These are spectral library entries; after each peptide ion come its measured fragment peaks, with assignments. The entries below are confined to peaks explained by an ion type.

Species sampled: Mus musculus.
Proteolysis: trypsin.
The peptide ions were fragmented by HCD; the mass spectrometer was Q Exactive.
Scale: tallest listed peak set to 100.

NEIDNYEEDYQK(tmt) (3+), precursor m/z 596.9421
101.071 5 imm. Q
102.055 22 imm. E
136.076 100 imm. Y
216.098 12 a2
226.082 6 b2-H2O
227.066 5 b2-NH3
229.118 2 int ID
230.077 8 int DN
230.170 23 cleaved tag
241.082 5 int EE-H2O
244.093 22 b2
244.157 5 y2-NH3^2+
245.077 3 int ED
250.117 3 int NY-CO
259.092 2 int EE
265.118 3 int YE-CO
278.111 2 int NY
292.129 1 int YQ
293.113 4 int YE
339.166 2 b3-H2O
340.150 2 b3-NH3
343.160 3 int IDN
357.176 7 b3
359.248 1 y1-NH3
376.275 57 y1
393.140 3 int DNY
407.156 2 int NYE
472.203 3 b4
486.326 3 y2-H2O
487.307 17 y2-NH3
504.334 33 y2
506.224 2 int IDNY
569.220 1 b5-NH3
586.246 2 b5
667.396 11 y3
732.281 2 b6-NH3
749.307 4 b6
782.422 5 y4
893.456 2 y5-H2O
911.465 3 y5
1040.514 1 y6
Assignment confidence: 99%

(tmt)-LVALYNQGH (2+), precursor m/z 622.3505
101.071 10 imm. Q
110.071 98 imm. H
136.075 36 imm. Y
156.076 100 y1
158.092 3 int QG-CO
171.113 3 int VA
186.087 2 int QG
195.087 14 y2-H2O
213.098 40 y2
230.170 81 cleaved tag
243.109 3 int NQ
278.111 4 int YN
284.197 2 int VAL
315.259 13 a1
323.146 3 y3-H2O
324.129 12 y3-NH3
343.254 32 b1
414.327 5 a2
438.173 2 y4-NH3
442.322 31 b2
455.199 2 y4
485.364 3 a3
513.359 67 b3
598.447 6 a4
613.840 2 parent-NH3^2+
626.443 57 b4
761.511 5 a5
771.499 7 b5-H2O
789.505 18 b5
903.548 10 b6
1031.603 4 b7
Assignment confidence: 99%

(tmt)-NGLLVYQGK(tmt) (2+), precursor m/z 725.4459
101.071 4 imm. Q
136.075 6 imm. Y
171.112 2 int GL
230.170 100 cleaved tag
316.218 5 a1
344.213 12 b1
373.240 2 a2
376.275 54 y1
401.234 18 b2
433.296 21 y2
486.323 13 a3
514.318 31 b3
544.329 3 y3-NH3
561.355 15 y3
599.407 5 a4
610.374 2 b4-NH3
627.401 38 b4
707.389 3 y4-NH3
716.929 7 parent-NH3^2+
823.486 13 y5
861.540 2 a6
889.532 9 b6
936.570 10 y6
1017.592 7 b7
1106.676 5 y8
Assignment confidence: 99%

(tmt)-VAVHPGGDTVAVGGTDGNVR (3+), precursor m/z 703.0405
110.072 52 imm. H
112.087 8 imm. R-NH3
155.081 12 int PG
158.092 5 y1-NH3
175.119 36 y1
212.103 13 int PGG
230.170 40 cleaved tag
257.160 5 y2-NH3
301.243 7 a1
318.705 17 b4^2+
327.130 47 int PGGD
329.239 12 b1
372.281 4 a2
395.742 9 b6^2+
400.275 47 b2
415.250 7 b7-H2O^2+
424.253 8 b7^2+
428.178 7 int PGGDT
445.251 60 y4
471.349 13 a3
481.766 41 b8^2+
499.344 100 b3
523.285 48 b9-H2O^2+
532.290 23 b9^2+
572.819 14 b10-H2O^2+
581.822 10 b10^2+
608.408 25 a4
617.342 11 b11^2+
636.402 71 b4
718.347 12 y7
775.368 61 y8
874.437 33 y9
945.474 51 y10
1044.540 13 y11
1145.585 9 y12
1374.666 7 y15
Assignment confidence: 99%